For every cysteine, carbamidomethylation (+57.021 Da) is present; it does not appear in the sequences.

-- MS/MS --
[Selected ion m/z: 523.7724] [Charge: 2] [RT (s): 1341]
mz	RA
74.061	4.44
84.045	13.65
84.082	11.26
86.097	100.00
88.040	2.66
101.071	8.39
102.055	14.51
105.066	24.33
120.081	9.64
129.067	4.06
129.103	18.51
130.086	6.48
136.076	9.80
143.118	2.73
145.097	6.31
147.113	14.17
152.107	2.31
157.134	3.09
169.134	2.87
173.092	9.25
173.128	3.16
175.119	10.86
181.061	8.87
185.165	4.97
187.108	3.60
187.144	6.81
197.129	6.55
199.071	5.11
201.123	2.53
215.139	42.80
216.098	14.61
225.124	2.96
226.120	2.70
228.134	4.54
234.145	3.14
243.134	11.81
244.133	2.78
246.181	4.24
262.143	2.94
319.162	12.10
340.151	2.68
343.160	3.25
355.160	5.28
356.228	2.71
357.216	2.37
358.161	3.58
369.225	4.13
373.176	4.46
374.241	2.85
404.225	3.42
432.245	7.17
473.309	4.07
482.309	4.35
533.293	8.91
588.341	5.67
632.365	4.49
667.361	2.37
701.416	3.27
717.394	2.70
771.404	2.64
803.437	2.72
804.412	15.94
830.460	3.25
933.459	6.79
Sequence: LEGDVTLGDK (confidence 99%)
Modified residues: none
Molecular formula: C44H75N11O18
Calculated mass: 1045.5292 Da
Precursor mass error: +1.0 ppm
Share of listed intensity explained: 57%
Cleavages seen: 8 of 9
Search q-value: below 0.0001
Protein match: PDZ domain-containing protein (ALPK3, A0ABI7XKR1)
Observed mass: 1045.530 Da
Residues the ladder does not order: G3-D4
Matched peaks: 86.10: imm L/I, 215.14: a2, 129.10: y1-H2O, 804.41: y8, 102.06: imm E, 147.11: y1, 84.05: imm E-H2O, 319.16: y3, 243.13: b2, 84.08: imm K-NH3, 533.29: y5, 432.25: y4, 933.46: y9, 130.09: y1-NH3, 632.37: y6, 74.06: imm T, 173.13: internal VT-CO, 225.12: b2-H2O, 262.14: y2, 88.04: imm D, 201.12: internal VT
Looks chimeric with: SQELDVQVK/2 at m/z 523.28, with 216.10: b2, 246.18: y2, 374.24: y3, 473.31: y4, 701.42: y6, 830.46: y7

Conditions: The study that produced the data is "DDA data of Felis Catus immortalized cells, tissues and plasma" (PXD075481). Sampled organism(s): Felis catus. Proteins were digested with trypsin. Instrument and fragmentation method: Q Exactive HF, HCD.